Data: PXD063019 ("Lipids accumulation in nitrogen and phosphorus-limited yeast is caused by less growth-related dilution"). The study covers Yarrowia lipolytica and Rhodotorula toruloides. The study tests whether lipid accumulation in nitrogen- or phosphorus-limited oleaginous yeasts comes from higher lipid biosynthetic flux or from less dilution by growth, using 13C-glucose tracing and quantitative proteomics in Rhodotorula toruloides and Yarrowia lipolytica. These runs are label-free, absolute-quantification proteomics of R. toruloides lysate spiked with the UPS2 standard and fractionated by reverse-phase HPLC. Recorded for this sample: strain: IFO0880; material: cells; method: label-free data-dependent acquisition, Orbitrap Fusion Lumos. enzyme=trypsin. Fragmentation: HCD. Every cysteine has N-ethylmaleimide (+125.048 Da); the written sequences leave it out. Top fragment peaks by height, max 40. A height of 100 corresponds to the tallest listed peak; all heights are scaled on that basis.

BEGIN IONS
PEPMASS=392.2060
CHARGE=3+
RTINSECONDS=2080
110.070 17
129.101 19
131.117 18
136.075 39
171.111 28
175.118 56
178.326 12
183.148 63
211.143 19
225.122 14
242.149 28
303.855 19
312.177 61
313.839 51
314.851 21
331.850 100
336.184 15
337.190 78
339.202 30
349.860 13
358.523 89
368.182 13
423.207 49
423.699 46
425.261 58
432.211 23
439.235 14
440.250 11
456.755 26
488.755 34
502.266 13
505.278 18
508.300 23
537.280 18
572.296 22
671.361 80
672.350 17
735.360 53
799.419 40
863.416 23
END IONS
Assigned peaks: 175.118 [y1], 312.177 [y2], 425.261 [y3], 572.296 [y4], 735.360 [y5], 368.182 [y5++], 863.416 [y6], 432.211 [y6++], 488.755 [y7++], 537.280 [y8++], 358.523 [y8+++], 440.250 [b4], 508.300 [y4-CH4SO], 671.361 [y5-CH4SO], 336.184 [y5-CH4SO++], 799.419 [y6-CH4SO], 423.699 [y6-NH3++], 456.755 [y7-CH4SO++], 505.278 [y8-CH4SO++], 171.111 [a2], 339.202 [int(PLQ)], 502.266 [int(PLQY)], 110.070 [immonium H], 136.075 [immonium Y]
Peptide candidates: {"TPLQYM(+15.99)LHR": "confident"}
Mods: oxidation on M6
Chemical formula: C52H83N15O14S
Monoisotopic mass: 1173.5965 Da
Precursor mass error: -0.2 ppm
Backbone bonds with an ion: 8 of 8
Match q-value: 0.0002
Measured neutral mass: 1173.596 Da